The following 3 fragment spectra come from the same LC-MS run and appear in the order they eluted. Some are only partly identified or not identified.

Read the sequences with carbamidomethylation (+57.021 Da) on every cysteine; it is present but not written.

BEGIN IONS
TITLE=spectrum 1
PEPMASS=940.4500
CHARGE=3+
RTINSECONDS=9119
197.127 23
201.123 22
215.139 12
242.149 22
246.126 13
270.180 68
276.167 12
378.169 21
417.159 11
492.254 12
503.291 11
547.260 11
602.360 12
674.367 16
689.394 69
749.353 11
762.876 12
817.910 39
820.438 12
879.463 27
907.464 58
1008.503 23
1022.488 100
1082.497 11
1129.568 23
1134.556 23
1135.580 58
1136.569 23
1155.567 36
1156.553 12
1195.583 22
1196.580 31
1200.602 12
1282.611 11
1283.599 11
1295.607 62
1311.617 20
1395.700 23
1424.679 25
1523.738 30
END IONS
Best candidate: AVVVFDEAHN[Deamidated]IDNVCIDSMSVNLTR - 90%; alternatively AVVVFDEAHNIDNVCIDSMSVNLTR selected as M+1 - 5%
Peak assignments, taking the likeliest candidate: y2 (276.17); y4 (503.29); y5 (602.36); y6 (689.39); y7 (820.44); y8 (907.46); y9 (1022.49); y10 (1135.58); y11 (1295.61); b3 (270.18); b11 (1196.58); b12 (1311.62); b14++ (762.88); int(LT-H2O) (197.13); int(LT) (215.14)

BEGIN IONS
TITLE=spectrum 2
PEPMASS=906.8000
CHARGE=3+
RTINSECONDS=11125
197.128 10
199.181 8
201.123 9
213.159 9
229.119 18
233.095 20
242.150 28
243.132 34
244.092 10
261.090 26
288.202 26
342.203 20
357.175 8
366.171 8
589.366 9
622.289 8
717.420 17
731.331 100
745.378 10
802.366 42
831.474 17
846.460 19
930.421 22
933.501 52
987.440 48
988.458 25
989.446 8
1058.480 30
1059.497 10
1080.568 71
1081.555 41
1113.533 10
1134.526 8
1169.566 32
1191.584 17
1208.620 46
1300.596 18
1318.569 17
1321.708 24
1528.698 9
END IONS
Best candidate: IEVLQNELDDVQ[Deamidated]LQFSEQSTLIR - 50%; alternatively IEVLQNELDDVQLQFSEQSTLIR selected as M+1 - 35%; alternatively IEVLQN[Deamidated]ELDDVQLQFSEQSTLIR - 5%
Peak assignments, taking the likeliest candidate: y2 (288.20); y5 (589.37); y6 (717.42); y7 (846.46); y8 (933.50); y9 (1080.57); y10 (1208.62); y11 (1321.71); b2 (243.13); b3 (342.20); b10 (1169.57); y10-NH3 (1191.58); int(NEL) (357.18)

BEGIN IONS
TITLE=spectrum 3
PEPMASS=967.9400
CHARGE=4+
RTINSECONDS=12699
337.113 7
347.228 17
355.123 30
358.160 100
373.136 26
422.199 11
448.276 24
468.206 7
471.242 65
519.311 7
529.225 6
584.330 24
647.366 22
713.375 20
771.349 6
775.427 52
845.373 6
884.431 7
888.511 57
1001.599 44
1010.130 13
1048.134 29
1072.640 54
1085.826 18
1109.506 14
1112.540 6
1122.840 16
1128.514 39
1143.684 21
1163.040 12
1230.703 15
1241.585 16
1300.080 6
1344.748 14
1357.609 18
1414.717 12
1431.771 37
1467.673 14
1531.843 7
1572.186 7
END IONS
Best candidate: [Acetyl]-EGSGIGAIDSNLDWSHNFTNMLGYTDHQFTELTR - 60%
Peak assignments: y12 (1467.67); y19++ (1163.04); y26+++ (1048.13); y27+++ (1085.83); y28+++ (1109.51); y29+++ (1128.51); b4 (373.14); b4-H2O (355.12); b5-H2O (468.21)

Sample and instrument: Sample from Homo sapiens. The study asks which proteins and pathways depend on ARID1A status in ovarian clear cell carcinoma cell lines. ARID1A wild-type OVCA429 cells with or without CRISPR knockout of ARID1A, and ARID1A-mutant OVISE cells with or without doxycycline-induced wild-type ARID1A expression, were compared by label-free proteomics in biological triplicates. Recorded for this sample: material: cultured cells; medium: RPMI 1640 with 10% fetal calf serum. Enzyme: trypsin. Dissociation method: HCD.